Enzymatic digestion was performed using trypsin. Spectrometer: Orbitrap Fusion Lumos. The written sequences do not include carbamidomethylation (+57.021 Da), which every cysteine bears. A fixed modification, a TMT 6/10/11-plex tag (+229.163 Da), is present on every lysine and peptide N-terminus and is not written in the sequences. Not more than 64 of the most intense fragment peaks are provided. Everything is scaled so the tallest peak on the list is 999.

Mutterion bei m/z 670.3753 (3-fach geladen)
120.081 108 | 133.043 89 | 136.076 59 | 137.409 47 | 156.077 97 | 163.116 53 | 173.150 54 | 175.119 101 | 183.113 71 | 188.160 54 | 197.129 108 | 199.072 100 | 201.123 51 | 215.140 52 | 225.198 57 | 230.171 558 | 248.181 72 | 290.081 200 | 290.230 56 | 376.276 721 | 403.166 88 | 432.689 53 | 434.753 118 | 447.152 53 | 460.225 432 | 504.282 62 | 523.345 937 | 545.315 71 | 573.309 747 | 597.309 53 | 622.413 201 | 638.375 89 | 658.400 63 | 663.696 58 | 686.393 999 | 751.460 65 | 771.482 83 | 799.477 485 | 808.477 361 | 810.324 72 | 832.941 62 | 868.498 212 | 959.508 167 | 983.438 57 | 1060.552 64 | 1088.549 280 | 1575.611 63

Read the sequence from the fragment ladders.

Converting the precursor at m/z 670.3753 (3+) to neutral mass gives 2008.104 Da.

We read the y series from the C-terminus, starting from water plus a proton (19.018):
y1 376.276: +357.258 = K(+229.16)
y2 523.345: +147.069 = F
y3 622.413: +99.068 = V
y4 751.460: +129.047 = E
y5 808.477: +57.017 = G
Gap from the last y ion to MH+: 1200.63 = a gap, not read here

b ions: N-terminus first, starting mass one proton (1.007):
b2 460.225: +459.218 = possibly D + D, after taking off the terminal +229.16
b3 573.309: +113.084 = L/I
b4 686.393: +113.084 = L/I
b5 799.477: +113.084 = L/I
b6 959.508: +160.031 = C(+57.02)
b7 1088.549: +129.041 = E

Given the precursor mass, the b ion at 1088.549 and the y ion at 808.477 break bonds that are 113.09 apart: L/I

Partial sequence: <459.218>LLLCELGEVFK. Leu and Ile weigh the same, so both are written L.

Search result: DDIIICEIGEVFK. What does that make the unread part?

459.218 Da is [TMT6plex]-DD, whose residues add up to 459.217.
Its calculated mass is 2008.096 Da, and the precursor gives 2008.104.

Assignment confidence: secure
Assignments:
| m/z | ion |
|---|---|
| 686.393 | b4 |
| 523.345 | y2 |
| 573.309 | b3 |
| 376.276 | y1 |
| 230.171 | whole tag |
| 799.477 | b5 |
| 460.225 | b2 |
| 808.477 | y5 |
| 1088.549 | b7 |
| 622.413 | y3 |
| 290.081 | int CE |
| 959.508 | b6 |
| 120.081 | Imm-F |
| 133.043 | Imm-C(cam) |
| 403.166 | int ICE |
| 771.482 | a5 |
| 545.315 | a3 |
| 751.460 | y4 |
| 1060.552 | a7 |
| 658.400 | a4 |
| 597.309 | y8-NH3++ |